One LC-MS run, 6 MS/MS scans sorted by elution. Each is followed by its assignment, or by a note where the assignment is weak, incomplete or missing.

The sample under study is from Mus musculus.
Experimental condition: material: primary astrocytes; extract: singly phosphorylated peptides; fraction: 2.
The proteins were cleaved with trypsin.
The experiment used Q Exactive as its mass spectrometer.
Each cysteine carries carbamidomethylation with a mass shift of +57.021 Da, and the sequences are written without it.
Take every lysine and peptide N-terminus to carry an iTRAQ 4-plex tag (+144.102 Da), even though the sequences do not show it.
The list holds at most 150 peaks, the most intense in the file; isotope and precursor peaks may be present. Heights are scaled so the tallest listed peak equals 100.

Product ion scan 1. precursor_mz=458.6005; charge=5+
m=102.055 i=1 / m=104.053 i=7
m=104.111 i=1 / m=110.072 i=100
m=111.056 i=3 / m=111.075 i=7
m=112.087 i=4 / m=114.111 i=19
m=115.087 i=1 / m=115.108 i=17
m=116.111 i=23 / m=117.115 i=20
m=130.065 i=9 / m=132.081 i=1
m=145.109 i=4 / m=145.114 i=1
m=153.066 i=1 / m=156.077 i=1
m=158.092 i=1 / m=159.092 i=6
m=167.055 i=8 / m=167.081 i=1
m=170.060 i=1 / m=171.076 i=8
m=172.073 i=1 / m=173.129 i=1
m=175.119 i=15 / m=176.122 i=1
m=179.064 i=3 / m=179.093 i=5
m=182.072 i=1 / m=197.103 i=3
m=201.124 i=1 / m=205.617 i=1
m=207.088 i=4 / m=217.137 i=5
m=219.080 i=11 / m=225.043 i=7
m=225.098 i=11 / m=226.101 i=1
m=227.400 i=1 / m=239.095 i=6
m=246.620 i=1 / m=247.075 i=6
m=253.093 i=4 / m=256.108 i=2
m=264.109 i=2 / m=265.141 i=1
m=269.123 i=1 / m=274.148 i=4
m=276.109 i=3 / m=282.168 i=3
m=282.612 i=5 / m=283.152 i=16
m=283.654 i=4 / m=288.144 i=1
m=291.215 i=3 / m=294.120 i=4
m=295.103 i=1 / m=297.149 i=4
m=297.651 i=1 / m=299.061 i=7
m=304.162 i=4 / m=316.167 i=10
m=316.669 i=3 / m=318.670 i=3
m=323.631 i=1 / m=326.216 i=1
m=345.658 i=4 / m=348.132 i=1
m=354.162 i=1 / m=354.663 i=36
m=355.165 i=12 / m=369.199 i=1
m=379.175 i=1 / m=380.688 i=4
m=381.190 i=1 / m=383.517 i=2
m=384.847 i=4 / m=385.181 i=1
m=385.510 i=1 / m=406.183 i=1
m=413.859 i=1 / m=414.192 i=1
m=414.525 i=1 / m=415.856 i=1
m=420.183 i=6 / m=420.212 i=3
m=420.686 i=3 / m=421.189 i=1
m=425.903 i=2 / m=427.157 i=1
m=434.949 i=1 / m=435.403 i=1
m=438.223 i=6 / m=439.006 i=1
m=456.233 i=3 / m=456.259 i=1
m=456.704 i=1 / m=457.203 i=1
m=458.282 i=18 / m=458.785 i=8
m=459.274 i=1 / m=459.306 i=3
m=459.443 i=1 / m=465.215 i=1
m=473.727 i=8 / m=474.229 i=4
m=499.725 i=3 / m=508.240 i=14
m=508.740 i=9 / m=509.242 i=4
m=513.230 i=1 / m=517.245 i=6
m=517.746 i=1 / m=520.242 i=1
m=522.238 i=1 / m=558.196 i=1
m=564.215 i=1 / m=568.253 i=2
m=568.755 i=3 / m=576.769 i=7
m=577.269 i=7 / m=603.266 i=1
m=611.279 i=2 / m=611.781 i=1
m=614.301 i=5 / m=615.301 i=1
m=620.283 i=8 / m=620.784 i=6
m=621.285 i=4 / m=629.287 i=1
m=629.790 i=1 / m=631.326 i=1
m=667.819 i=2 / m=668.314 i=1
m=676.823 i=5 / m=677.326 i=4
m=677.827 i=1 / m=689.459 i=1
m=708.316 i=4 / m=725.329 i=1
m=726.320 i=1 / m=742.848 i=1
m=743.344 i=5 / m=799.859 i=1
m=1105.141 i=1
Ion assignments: y1 +R = 175.12, y2 +E = 304.16, y5 +GNR = 631.33, y5(2+) = 316.17, y6(2+) +E = 380.69, y7(2+) +W = 473.73, b1 +H = 282.17, b2 +S = 369.20, b3 +S = 456.23, b4(2+) +H = 297.15, b5 +D = 708.32, b5(2+) = 354.66, b6(2+) +M = 420.18, b8(2+) +LS = 520.24, y1-17 = 158.09, y5-17 = 614.30, y6-17 = 743.34, y7-17(2+) = 465.22, y8-98(2+) = 508.24, y9-98(2+) = 576.77, y10-98(2+) = 620.28, y11-98(2+) = 676.82, y13-98(2+) = 799.86, b3-18 = 438.22, b4-18(2+) = 288.14, b5-18(2+) = 345.66, precursor-98(5+) = 439.01, int(GN) = 172.07, int(LS-28) = 173.13, int(SH-28) = 197.10, int(LS) = 201.12, int(SH-18) = 207.09, int(DM-28) = 219.08, int(SH) = 225.10, int(DM) = 247.08, int(HD) = 253.09, int(SSHD) = 427.16, imm. E = 102.06, imm. M = 104.05, imm. H = 110.07, imm. R-17 = 112.09, imm. W = 159.09, whole tag = 145.11, tag reporter = 114.11, tag reporter = 115.11, tag reporter = 116.11, tag reporter = 117.12, imm. H iso1 = 111.08, y1 iso1 = 176.12, int(SH) iso1 = 226.10, b4(2+) iso1 = 297.65, y5(2+) iso1 = 316.67, b5(2+) iso1 = 355.17, y6(2+) iso1 = 381.19, b6(2+) iso1 = 420.69, b6(2+) iso2 = 421.19, y7(2+) iso1 = 474.23, y8-98(2+) iso1 = 508.74, y8-98(2+) iso2 = 509.24, y9-98(2+) iso1 = 577.27, y5-17 iso1 = 615.30, y10-98(2+) iso1 = 620.78, y10-98(2+) iso2 = 621.29, y11-98(2+) iso1 = 677.33, y11-98(2+) iso2 = 677.83
Top hit: HSSHDMLSHS[+79.9663]WEGNRER
Est. probability: 90%
Other candidates: HSSHDMLS[+79.9663]HSWEGNRER 5%
The fragments leave the site open.

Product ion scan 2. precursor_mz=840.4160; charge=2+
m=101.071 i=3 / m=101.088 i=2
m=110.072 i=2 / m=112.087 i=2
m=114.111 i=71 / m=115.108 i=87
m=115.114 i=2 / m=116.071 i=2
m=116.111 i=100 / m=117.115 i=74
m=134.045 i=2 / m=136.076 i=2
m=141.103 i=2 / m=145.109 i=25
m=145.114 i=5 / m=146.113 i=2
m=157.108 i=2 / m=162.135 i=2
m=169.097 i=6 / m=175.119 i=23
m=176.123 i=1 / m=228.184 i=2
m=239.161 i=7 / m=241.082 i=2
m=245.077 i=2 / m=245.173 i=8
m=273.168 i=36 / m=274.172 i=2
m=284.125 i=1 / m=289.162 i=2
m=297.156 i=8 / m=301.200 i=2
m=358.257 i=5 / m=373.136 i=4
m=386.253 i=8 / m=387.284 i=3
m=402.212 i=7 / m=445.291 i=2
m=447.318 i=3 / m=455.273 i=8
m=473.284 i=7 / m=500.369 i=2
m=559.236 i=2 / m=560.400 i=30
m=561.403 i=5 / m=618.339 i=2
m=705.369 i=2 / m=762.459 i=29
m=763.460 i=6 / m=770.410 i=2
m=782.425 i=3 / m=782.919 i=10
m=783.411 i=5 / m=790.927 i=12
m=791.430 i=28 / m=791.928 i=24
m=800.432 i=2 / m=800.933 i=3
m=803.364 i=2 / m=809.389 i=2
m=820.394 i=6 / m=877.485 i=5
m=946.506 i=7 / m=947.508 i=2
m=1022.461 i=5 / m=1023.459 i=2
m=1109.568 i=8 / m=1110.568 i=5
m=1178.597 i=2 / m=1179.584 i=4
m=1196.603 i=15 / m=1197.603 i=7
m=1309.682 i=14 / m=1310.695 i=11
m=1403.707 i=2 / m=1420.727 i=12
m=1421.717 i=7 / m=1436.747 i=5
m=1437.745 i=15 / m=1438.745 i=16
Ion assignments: y1 +R = 175.12, y2 +K = 447.32, y3 +L = 560.40, y5 +SD = 762.46, y6 +D = 877.49, b1 +Q = 273.17, b2 +L = 386.25, b3 +S = 473.28, y1-18 = 157.11, y7-98 = 946.51, y8-98 = 1109.57, y9-98 = 1196.60, y10-98 = 1309.68, b3-18 = 455.27, b4-18 = 618.34, b5-98 = 705.37, b6-98 = 820.39, b8-98 = 1022.46, a1 = 245.17, a2 = 358.26, a3 = 445.29, precursor-98(2+) = 791.43, imm. Q = 101.07, imm. R-17 = 112.09, imm. Y = 136.08, whole tag = 145.11, tag reporter = 114.11, tag reporter = 115.11, tag reporter = 115.11, tag reporter = 116.11, tag reporter = 117.12, whole tag iso1 = 146.11, y1 iso1 = 176.12, b1 iso1 = 274.17, y3 iso1 = 561.40, y5 iso1 = 763.46, precursor-98(2+) iso1 = 791.93, y7-98 iso1 = 947.51, b8-98 iso1 = 1023.46, y8-98 iso1 = 1110.57, y9-98 iso1 = 1197.60, y10-98 iso1 = 1310.70
Top hit: QLSYS[+79.9663]DSDLKR
Est. probability: 99%
Other candidates: none

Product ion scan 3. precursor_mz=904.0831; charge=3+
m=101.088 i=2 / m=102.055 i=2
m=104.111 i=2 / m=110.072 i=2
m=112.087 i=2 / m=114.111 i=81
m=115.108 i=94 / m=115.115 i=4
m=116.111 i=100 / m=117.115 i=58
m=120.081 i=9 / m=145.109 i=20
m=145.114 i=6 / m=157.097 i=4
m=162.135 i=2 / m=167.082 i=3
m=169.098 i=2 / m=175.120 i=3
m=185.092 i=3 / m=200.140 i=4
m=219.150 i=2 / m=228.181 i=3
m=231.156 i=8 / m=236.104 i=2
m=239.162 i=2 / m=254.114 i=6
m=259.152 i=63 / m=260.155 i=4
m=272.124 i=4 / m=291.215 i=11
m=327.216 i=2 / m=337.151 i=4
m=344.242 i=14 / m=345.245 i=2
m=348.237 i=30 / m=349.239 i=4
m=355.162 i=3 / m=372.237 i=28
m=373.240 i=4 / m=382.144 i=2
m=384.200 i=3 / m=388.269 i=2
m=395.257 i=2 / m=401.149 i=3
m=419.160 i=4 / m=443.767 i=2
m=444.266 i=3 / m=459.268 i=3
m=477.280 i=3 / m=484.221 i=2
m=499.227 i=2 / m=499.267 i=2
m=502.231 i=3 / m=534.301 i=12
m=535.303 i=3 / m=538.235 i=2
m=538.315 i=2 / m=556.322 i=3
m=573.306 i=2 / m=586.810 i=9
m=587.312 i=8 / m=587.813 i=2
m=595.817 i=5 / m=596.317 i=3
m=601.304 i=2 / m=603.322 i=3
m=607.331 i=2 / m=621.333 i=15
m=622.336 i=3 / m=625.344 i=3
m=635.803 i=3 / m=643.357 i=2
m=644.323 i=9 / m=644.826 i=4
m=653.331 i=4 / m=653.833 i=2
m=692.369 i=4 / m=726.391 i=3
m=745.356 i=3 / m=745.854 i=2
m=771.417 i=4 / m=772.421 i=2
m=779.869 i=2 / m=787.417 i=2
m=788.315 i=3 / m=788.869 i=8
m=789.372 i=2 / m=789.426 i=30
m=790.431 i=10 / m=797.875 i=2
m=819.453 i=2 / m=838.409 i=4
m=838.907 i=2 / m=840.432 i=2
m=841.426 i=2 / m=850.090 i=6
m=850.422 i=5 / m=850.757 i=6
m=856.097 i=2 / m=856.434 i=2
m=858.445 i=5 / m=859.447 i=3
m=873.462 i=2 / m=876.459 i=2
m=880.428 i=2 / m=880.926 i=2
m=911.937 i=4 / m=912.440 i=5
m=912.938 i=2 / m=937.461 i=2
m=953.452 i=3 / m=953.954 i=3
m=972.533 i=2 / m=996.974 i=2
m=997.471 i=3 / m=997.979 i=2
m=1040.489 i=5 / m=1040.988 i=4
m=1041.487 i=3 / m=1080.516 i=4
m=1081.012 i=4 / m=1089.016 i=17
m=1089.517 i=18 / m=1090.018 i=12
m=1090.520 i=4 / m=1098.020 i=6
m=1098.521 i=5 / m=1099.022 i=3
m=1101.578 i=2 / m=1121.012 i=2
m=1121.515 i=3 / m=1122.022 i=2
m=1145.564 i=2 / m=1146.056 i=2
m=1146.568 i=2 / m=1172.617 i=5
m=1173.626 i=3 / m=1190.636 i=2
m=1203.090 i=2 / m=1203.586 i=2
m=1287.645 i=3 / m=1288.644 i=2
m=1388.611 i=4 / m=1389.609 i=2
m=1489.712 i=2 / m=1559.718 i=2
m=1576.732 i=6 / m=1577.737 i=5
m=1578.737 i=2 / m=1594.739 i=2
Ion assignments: y1 +K = 291.22, y2 +G = 348.24, y3 +E = 477.28, y4 +G = 534.30, y5 +S = 621.33, y6 +A = 692.37, y7 +P = 789.43, y11(2+) = 635.80, b1 +N = 259.15, b2 +L = 372.24, b4 +PS = 556.32, b5 +S = 643.36, b7 +M[+15.9949]F = 937.46, y3-18 = 459.27, y5-18 = 603.32, y7-18 = 771.42, y8-98 = 858.45, y10-98 = 1101.58, y11-98 = 1172.62, y11-98(2+) = 586.81, y12-98 = 1287.65, y12-98(2+) = 644.32, y14-98 = 1489.71, y14-98(2+) = 745.36, y15-98 = 1576.73, y15-98(2+) = 788.87, y16-98(2+) = 838.41, y17-98(2+) = 911.94, y21-98(2+) = 1121.01, b4-18 = 538.32, b5-18 = 625.34, b6-64 = 726.39, b7-64 = 873.46, b8-64 = 972.53, a1 = 231.16, a2 = 344.24, int(PS-28) = 157.10, int(PS-18) = 167.08, int(PA) = 169.10, int(PS) = 185.09, int(PSS-18) = 254.11, int(PSS) = 272.12, int(SM[+15.9949]F) = 382.14, int(PSSM[+15.9949]) = 419.16, imm. E = 102.06, imm. R-17 = 112.09, imm. F = 120.08, whole tag = 145.11, tag reporter = 114.11, tag reporter = 115.11, tag reporter = 115.12, tag reporter = 116.11, tag reporter = 117.12, b1 iso1 = 260.16, a2 iso1 = 345.25, y2 iso1 = 349.24, b2 iso1 = 373.24, y4 iso1 = 535.30, y11-98(2+) iso1 = 587.31, y11-98(2+) iso2 = 587.81, y5 iso1 = 622.34, y12-98(2+) iso1 = 644.83, y14-98(2+) iso1 = 745.85, y7-18 iso1 = 772.42, y15-98(2+) iso1 = 789.37, y7 iso1 = 790.43, y16-98(2+) iso1 = 838.91, y8-98 iso1 = 859.45, y17-98(2+) iso1 = 912.44, y17-98(2+) iso2 = 912.94, y21-98(2+) iso1 = 1121.52, y21-98(2+) iso2 = 1122.02, y11-98 iso1 = 1173.63, y12-98 iso1 = 1288.64, y15-98 iso1 = 1577.74, y15-98 iso2 = 1578.74
Top hit: NLPSSM[+15.9949]FVSSDDASRS[+79.9663]PASGEGK
Est. probability: 55%
Other candidates: NLPSSM[+15.9949]FVSSDDAS[+79.9663]RSPASGEGK 40%
The fragments leave the site open.

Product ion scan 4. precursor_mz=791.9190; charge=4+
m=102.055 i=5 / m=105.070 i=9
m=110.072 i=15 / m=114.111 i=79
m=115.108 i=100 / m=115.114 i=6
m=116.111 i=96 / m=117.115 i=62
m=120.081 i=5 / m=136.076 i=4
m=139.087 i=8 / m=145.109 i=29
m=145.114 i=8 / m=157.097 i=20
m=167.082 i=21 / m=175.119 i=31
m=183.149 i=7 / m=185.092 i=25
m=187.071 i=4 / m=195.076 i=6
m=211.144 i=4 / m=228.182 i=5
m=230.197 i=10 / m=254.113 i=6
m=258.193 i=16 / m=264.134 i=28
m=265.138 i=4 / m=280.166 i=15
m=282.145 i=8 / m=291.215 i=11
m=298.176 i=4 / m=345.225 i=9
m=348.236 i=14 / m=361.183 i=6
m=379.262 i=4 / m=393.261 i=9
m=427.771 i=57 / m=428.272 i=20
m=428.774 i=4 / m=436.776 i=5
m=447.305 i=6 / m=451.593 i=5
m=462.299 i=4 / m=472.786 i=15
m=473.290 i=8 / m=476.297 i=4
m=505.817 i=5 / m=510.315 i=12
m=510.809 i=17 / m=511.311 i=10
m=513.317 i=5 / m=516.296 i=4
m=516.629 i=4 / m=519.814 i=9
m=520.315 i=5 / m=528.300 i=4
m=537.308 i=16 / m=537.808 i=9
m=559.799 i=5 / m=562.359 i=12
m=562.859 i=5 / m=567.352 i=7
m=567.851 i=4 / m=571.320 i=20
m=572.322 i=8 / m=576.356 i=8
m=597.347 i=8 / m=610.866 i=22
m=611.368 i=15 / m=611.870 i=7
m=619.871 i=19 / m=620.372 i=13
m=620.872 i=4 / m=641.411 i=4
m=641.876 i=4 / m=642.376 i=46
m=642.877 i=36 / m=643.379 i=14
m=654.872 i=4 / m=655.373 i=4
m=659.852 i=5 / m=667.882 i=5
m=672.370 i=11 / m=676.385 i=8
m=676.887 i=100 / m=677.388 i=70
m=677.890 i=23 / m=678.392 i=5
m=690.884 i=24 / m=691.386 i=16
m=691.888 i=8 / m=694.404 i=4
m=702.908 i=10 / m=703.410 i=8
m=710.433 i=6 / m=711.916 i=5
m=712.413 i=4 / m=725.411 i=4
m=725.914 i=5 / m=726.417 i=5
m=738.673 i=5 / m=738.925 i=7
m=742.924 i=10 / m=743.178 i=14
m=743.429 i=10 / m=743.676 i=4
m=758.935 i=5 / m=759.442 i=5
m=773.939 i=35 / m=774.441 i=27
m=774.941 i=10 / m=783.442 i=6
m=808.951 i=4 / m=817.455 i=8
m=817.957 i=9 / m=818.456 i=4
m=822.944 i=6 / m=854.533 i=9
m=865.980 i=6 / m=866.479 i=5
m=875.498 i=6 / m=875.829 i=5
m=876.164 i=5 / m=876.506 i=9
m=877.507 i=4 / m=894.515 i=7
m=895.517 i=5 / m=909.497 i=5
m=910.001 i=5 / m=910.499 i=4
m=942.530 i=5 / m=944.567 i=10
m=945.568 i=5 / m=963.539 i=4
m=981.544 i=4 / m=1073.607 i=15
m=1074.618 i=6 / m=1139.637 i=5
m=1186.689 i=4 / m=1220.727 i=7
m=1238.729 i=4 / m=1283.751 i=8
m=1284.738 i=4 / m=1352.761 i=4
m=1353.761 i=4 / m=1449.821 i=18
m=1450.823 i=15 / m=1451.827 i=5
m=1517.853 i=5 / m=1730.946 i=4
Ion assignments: y1 +R = 175.12, y3 +GE = 361.18, y5 +PL = 571.32, y6 +T = 672.37, y7 +K = 944.57, y7(2+) = 472.79, y8 +E = 1073.61, y8(2+) = 537.31, y9 +I = 1186.69, y10 +P = 1283.75, y10(2+) = 642.38, b1 +L = 258.19, b2 +S = 345.23, b4 +PA = 513.32, b5(2+) +K = 393.26, y8-18(2+) = 528.30, y11-98 = 1352.76, y11-98(2+) = 676.89, y12-98 = 1449.82, y12-98(2+) = 725.41, y13-98(2+) = 773.94, y14-98(2+) = 817.46, y15-98 = 1730.95, y15-98(2+) = 865.98, y16-98(2+) = 909.50, b6-98 = 854.53, b6-98(2+) = 427.77, b7-98(2+) = 476.30, b8-98(2+) = 519.81, b8-18(2+) = 559.80, b9-98(2+) = 576.36, b10-98 = 1238.73, b10-98(2+) = 619.87, b10-18(2+) = 659.85, b12-98(2+) = 711.92, a1 = 230.20, int(SP-28) = 157.10, int(SP-18) = 167.08, int(PI-28) = 183.15, int(SP) = 185.09, int(GE) = 187.07, int(PI) = 211.14, int(PSP-18) = 264.13, int(PSL-18) = 280.17, int(PSP) = 282.15, int(PSL) = 298.18, imm. E = 102.06, whole tag = 145.11, tag reporter = 114.11, tag reporter = 115.11, tag reporter = 115.11, tag reporter = 116.11, tag reporter = 117.12, int(PSP-18) iso1 = 265.14, b6-98(2+) iso1 = 428.27, b6-98(2+) iso2 = 428.77, y7(2+) iso1 = 473.29, b8-98(2+) iso1 = 520.32, y8(2+) iso1 = 537.81, y5 iso1 = 572.32, b10-98(2+) iso1 = 620.37, b10-98(2+) iso2 = 620.87, y10(2+) iso1 = 642.88, y10(2+) iso2 = 643.38, y11-98(2+) iso1 = 677.39, y11-98(2+) iso2 = 677.89, y11-98(2+) iso3 = 678.39, b12-98(2+) iso1 = 712.41, y12-98(2+) iso1 = 725.91, y12-98(2+) iso2 = 726.42, y13-98(2+) iso1 = 774.44, y13-98(2+) iso2 = 774.94, y14-98(2+) iso1 = 817.96, y14-98(2+) iso2 = 818.46, y15-98(2+) iso1 = 866.48, y16-98(2+) iso1 = 910.00, y16-98(2+) iso2 = 910.50, y7 iso1 = 945.57, y8 iso1 = 1074.62, y11-98 iso1 = 1353.76, y12-98 iso1 = 1450.82, y12-98 iso2 = 1451.83
Top hit: LSPAKS[+79.9663]PSLSPSPPS[+79.9663]PIEKTPLGER
Est. probability: 98%
Other candidates: none

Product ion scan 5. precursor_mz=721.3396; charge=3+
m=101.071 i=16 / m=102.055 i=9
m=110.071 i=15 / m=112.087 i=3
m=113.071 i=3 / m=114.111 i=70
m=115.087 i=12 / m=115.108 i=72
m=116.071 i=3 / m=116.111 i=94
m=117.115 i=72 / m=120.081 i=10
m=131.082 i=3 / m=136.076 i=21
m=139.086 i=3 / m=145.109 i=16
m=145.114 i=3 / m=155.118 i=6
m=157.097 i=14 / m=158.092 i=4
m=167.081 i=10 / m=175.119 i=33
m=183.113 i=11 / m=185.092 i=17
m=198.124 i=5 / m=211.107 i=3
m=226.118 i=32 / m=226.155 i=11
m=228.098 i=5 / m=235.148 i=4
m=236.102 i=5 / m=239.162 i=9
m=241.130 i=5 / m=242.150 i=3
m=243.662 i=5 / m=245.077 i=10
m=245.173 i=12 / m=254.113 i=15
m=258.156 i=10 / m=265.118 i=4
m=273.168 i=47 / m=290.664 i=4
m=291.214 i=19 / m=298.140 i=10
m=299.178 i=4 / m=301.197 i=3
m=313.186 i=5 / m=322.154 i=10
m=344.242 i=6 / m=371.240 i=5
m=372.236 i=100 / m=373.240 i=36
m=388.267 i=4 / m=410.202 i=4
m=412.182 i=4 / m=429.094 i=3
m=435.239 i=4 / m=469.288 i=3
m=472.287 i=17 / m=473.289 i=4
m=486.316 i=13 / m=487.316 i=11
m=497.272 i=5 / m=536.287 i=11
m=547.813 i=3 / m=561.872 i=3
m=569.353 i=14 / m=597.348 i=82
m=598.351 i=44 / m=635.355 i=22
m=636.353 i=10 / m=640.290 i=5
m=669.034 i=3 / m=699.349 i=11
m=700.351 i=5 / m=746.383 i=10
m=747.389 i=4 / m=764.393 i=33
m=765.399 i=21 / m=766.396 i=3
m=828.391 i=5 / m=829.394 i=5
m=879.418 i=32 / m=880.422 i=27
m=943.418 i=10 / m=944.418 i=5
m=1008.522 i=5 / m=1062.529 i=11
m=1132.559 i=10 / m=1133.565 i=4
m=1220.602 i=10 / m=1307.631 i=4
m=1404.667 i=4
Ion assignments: y1 +R = 175.12, y2 +M[+15.9949] = 322.15, y3 +L = 435.24, y4 +T = 536.29, y5 +Y = 699.35, y6 +E = 828.39, y7 +D = 943.42, b1 +Q = 273.17, b2 +V = 372.24, b3 +P = 469.29, b4 +Q = 597.35, y1-17 = 158.09, y2-64 = 258.16, y3-64 = 371.24, y4-64 = 472.29, y5-64 = 635.36, y6-64 = 764.39, y7-64 = 879.42, b9-98 = 1008.52, a1 = 245.17, a2 = 344.24, a4 = 569.35, int(PS-28) = 157.10, int(PS-18) = 167.08, int(PS) = 185.09, int(PQ-28) = 198.12, int(PQ) = 226.12, int(DE) = 245.08, int(YT) = 265.12, int(PQPS) = 410.20, imm. Q = 101.07, imm. E = 102.06, imm. R-17 = 112.09, imm. Y = 136.08, whole tag = 145.11, tag reporter = 114.11, tag reporter = 115.11, tag reporter = 116.11, tag reporter = 117.12, b2 iso1 = 373.24, y4-64 iso1 = 473.29, b4 iso1 = 598.35, y5-64 iso1 = 636.35, y5 iso1 = 700.35, y6-64 iso1 = 765.40, y6-64 iso2 = 766.40, y6 iso1 = 829.39, y7-64 iso1 = 880.42, y7 iso1 = 944.42
Top hit: QVPQPSS[+79.9663]ASLDEYTLM[+15.9949]R
Est. probability: 45%
Other candidates: QVPQPSSAS[+79.9663]LDEYTLM[+15.9949]R 40%; QVPQPS[+79.9663]SASLDEYTLM[+15.9949]R 15%
The fragments leave the site open.

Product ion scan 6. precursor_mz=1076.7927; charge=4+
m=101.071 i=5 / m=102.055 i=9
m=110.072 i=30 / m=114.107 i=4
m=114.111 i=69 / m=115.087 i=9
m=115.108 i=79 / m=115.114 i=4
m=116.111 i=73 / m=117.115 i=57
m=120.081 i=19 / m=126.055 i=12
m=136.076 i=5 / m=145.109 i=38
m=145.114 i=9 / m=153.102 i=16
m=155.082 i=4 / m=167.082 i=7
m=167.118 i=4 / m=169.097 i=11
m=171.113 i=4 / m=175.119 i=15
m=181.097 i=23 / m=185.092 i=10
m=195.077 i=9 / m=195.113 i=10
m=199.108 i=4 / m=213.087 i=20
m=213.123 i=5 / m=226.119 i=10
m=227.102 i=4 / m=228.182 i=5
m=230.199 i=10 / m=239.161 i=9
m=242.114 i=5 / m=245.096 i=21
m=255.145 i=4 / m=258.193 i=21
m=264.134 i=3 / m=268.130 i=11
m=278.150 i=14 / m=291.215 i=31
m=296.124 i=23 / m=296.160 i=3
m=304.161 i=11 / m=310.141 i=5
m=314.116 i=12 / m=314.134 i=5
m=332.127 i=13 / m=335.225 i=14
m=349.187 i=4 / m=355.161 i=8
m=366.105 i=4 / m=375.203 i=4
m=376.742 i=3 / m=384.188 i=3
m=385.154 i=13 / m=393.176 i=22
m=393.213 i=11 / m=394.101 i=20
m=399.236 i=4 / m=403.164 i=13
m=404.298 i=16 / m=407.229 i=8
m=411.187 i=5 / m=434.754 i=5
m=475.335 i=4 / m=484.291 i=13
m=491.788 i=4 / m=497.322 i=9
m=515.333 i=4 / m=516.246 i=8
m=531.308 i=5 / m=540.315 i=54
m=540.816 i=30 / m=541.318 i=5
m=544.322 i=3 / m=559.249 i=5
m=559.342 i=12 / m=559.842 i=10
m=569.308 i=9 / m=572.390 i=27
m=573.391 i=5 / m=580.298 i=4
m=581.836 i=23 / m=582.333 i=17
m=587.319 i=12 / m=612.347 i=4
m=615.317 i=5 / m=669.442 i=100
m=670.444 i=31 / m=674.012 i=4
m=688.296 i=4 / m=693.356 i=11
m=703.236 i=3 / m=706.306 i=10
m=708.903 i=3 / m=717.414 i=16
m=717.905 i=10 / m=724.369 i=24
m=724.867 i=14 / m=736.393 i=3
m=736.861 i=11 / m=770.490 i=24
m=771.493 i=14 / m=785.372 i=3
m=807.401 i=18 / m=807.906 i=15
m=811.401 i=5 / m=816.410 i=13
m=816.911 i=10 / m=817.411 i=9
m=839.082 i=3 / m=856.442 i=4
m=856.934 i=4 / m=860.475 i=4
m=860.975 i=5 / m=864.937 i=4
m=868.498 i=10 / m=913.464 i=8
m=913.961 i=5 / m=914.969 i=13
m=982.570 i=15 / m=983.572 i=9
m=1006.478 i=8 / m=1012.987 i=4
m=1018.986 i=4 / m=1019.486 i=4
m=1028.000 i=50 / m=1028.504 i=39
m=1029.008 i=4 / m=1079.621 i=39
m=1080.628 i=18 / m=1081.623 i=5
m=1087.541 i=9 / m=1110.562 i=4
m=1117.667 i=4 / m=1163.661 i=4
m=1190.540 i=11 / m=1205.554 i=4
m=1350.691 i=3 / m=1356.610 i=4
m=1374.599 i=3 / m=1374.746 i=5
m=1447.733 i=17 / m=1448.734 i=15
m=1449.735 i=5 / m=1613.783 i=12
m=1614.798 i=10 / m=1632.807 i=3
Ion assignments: y1 +K = 291.22, y2 +L = 404.30, y3 +A = 475.34, y4 +P = 572.39, y5 +P = 669.44, y5(2+) = 335.23, y6 +T = 770.49, y8 +PD = 982.57, y8(2+) = 491.79, y9 +P = 1079.62, y9(2+) = 540.32, y12(2+) +PDT[+79.9663] = 736.86, b1 +I = 258.19, b4 +PQE = 612.35, b12 = 1447.73, b12(2+) = 724.37, b14(2+) +PS = 816.41, b15(2+) +P = 864.94, b16(2+) +P = 913.46, y6-18(2+) = 376.74, y9-18(2+) = 531.31, y10-98(2+) = 581.84, y12-98 = 1374.75, b14-18(2+) = 807.40, a1 = 230.20, int(PPT-18) = 278.15, int(SPE-18) = 296.12, int(PPT) = 296.16, int(PPD) = 310.14, int(PM[+15.9949]S-18) = 314.12, int(SPE) = 314.13, int(PM[+15.9949]S) = 332.13, int(PQE) = 355.16, int(PPPT) = 393.21, int(PDT[+79.9663]) = 394.10, int(PM[+15.9949]SA) = 403.16, int(PSPE) = 411.19, int(PM[+15.9949]SAL) = 516.25, int(PPPPPT) = 587.32, int(PM[+15.9949]SALV) = 615.32, int(PDT[+79.9663]PPD) = 703.24, imm. Q = 101.07, imm. E = 102.06, whole tag = 145.11, tag reporter = 114.11, tag reporter = 114.11, tag reporter = 115.11, tag reporter = 115.11, tag reporter = 116.11, tag reporter = 117.12, y9(2+) iso1 = 540.82, y9(2+) iso2 = 541.32, y4 iso1 = 573.39, y10-98(2+) iso1 = 582.33, y5 iso1 = 670.44, b12(2+) iso1 = 724.87, y6 iso1 = 771.49, b14-18(2+) iso1 = 807.91, b14(2+) iso1 = 816.91, b14(2+) iso2 = 817.41, b16(2+) iso1 = 913.96, y8 iso1 = 983.57, y9 iso1 = 1080.63, y9 iso2 = 1081.62, b12 iso1 = 1448.73, b12 iso2 = 1449.74
Top hit: IPQEPRPSPEGDPSPPPPPTPM[+15.9949]SALVPDT[+79.9663]PPDTPPALK
Est. probability: 75%
Other candidates: IPQEPRPSPEGDPSPPPPPT[+79.9663]PM[+15.9949]SALVPDTPPDTPPALK 10%
The fragments leave the site open.